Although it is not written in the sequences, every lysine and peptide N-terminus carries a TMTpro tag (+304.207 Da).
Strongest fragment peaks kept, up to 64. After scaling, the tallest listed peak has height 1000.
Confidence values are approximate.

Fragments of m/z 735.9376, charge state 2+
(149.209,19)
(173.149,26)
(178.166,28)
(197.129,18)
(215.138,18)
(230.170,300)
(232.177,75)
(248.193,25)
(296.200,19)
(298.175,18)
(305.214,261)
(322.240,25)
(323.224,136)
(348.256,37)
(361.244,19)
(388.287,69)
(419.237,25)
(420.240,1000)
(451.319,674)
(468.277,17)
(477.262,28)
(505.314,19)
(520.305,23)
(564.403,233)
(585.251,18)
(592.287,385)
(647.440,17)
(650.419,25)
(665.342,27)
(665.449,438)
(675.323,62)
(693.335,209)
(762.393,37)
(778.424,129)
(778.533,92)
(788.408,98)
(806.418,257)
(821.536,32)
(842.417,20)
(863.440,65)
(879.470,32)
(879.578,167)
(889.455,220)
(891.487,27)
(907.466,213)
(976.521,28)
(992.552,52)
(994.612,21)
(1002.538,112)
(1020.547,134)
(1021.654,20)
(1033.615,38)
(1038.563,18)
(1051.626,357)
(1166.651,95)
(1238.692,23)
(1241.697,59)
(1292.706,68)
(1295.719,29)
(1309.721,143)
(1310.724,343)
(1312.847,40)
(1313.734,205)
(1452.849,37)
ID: DLDASTLK
P(correct): 0.80
Close rivals: none in contention
Observed mass: 1469.861 Da
Labelled peaks: 420.240: b1 | 451.319: y1 | 665.449: y3 | 1051.626: y7 | 305.214: cleaved tag | 806.418: b5 | 564.403: y2 | 889.455: b6-18 | 907.466: b6 | 1020.547: b7 | 778.424: a5 | 1002.538: b7-18 | 788.408: b5-18 | 992.552: a7 | 1033.615: y7-18 | 879.470: a6 | 215.138: internal TL | 197.129: internal TL-18 | 647.440: y3-18

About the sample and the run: Species: Mus musculus. Experimental condition: strain: C57BL/6J; genotype: wild type; mixed in run: ages 6, 15, 24 and 30 months. enzyme=trypsin. MS used: Orbitrap Fusion Lumos.